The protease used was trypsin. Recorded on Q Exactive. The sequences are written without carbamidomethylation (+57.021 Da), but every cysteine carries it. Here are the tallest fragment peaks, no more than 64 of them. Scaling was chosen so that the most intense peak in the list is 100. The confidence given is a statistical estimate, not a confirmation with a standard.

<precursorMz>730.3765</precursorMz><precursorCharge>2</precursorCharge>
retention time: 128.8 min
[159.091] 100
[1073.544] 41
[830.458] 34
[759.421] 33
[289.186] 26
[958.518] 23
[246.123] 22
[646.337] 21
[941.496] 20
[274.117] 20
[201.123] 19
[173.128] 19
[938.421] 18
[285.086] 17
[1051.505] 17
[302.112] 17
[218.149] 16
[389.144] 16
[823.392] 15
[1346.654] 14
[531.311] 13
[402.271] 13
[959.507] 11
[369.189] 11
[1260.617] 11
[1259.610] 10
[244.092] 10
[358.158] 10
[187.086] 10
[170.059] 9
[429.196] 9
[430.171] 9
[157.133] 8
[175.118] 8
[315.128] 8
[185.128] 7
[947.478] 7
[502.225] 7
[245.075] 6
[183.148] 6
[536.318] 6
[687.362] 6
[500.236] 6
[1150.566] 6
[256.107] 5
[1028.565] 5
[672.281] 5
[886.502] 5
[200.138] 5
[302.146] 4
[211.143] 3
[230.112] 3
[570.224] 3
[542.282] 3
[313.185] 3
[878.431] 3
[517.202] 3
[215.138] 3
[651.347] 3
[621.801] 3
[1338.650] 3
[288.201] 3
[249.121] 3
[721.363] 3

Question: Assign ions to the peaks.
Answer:
ion	m/z
y2 +AK	218.149
y3 +A	289.186
y4 +I	402.271
y5 +E	531.311
y6 +D	646.337
y7 +L	759.421
y8 +A	830.458
y9 +Q	958.518
y10 +D	1073.544
y11 +W	1259.610
y12 +S	1346.654
b2 +IS	201.123
b4 +WD	502.225
y2-18	200.138
y9-17	941.496
y11-17^2	621.801
b3-18	369.189
a2	173.128
prec-18^2	721.363
int. AL-28	157.133
int. AL	185.128
int. DQ	244.092
int. DE	245.075
int. SW-28	246.123
int. SW-18	256.107
int. SW	274.117
int. WD	302.112
int. QAL	313.185
int. DQA	315.128
int. LDE	358.158
int. SWD	389.144
int. ALDE	429.196
int. WDQ	430.171
int. SWDQ	517.202
immonium W	159.091
y11 isotope	1260.617

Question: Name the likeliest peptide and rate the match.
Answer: ISWDQALDEIAAK
Estimated confidence: 0.99

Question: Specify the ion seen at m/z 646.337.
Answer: For m/z 646.337, the assignment is y6: the last 6 residues (DEIAAK), charge 1+.

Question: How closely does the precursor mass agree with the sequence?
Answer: The error is +2.0 ppm, given a calculated m/z of 730.3750.

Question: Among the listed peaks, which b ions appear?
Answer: b2 and b4.